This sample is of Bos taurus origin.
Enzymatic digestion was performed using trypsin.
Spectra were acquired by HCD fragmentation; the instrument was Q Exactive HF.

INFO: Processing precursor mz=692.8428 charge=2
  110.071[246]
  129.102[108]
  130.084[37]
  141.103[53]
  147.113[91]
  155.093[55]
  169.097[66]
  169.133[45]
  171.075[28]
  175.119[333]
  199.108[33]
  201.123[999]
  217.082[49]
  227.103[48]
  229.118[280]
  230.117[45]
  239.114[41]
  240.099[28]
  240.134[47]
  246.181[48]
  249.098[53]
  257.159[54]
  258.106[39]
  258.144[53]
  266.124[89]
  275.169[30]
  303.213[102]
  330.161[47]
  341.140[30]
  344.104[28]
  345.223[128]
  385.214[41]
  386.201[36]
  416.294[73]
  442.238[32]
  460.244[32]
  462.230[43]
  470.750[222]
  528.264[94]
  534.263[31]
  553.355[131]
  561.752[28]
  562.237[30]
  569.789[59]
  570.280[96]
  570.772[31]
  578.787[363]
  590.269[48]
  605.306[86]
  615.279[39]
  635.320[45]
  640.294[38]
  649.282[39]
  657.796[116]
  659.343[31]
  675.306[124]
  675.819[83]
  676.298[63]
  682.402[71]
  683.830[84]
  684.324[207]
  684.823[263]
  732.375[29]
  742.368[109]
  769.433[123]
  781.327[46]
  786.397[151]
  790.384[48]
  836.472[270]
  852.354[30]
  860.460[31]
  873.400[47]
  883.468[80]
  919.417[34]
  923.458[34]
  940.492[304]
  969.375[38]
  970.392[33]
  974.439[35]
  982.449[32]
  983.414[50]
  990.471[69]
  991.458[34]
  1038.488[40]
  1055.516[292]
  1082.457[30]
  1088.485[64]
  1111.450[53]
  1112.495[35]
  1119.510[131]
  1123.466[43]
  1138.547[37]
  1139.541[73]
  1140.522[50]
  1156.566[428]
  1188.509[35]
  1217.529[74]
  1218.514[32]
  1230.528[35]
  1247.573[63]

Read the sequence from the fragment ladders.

For the precursor at m/z 692.8428 in charge state 2+, the neutral mass is 1383.671 Da.

y ladder as read from the C-terminus, with water plus a proton (19.018) as the base:
y1 175.119: +156.101 = R
y2 303.213: +128.094 = K
y3 416.294: +113.081 = L/I
y4 553.355: +137.061 = H
y5 682.402: +129.047 = E
y6 769.433: +87.031 = S
y7 883.468: +114.035 = N
y8 940.492: +57.024 = G
y9 1055.516: +115.024 = D
y10 1156.566: +101.050 = T
Last y -> MH+ (whole peptide): 228.11 = possibly D + L/I, or E + V, or M + P (order not shown)

Here is the b series, read from the N-terminus and starting from a proton (1.007):
b2 229.118: +228.111 = possibly D + L/I, or E + V, or M + P (order not shown)
b3 330.161: +101.043 = T
b? 969.375: +639.214 = residues left unassigned
b? 1082.457: +113.082 = L/I
Last b ion to whole peptide (MH+, less water): 284.21 = possibly K + R (order not shown)

Result: <gap 228.111>TDGNSEHLKR, incomplete where a mass is shown. L = Leu or Ile.

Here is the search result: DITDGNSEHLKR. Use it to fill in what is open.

228.111 Da is DI, whose residues add up to 228.111.
Calculated mass 1383.674 Da; observed 1383.671 Da.

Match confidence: secure, 99%
What each peak is: a2 = 201.123 | y10 = 1156.566 | y10^2 = 578.787 | y1 = 175.119 | y8 = 940.492 | y9 = 1055.516 | b2 = 229.118 | p-NH3^2+i = 684.823 | Imm-H = 110.071 | y8^2 = 470.750 | p-NH3^2 = 684.324 | y4 = 553.355 | y6 = 769.433 | y2 = 303.213 | y10-NH3^2 = 570.280 | y9^2 = 528.264 | p-H2O^2 = 683.830 | y7 = 883.468 | y10-NH3 = 1139.541 | y3 = 416.294 | y5 = 682.402 | y10-H2O^2 = 569.789 | TD internal = 217.082 | b3 = 330.161 | y11^2 = 635.320 | y8-NH3^2 = 462.230 | y6^2 = 385.214 | y9-NH3 = 1038.488 | b9 = 969.375 | y10-H2O = 1138.547 | y8-NH3 = 923.458 | y7^2 = 442.238 | b10 = 1082.457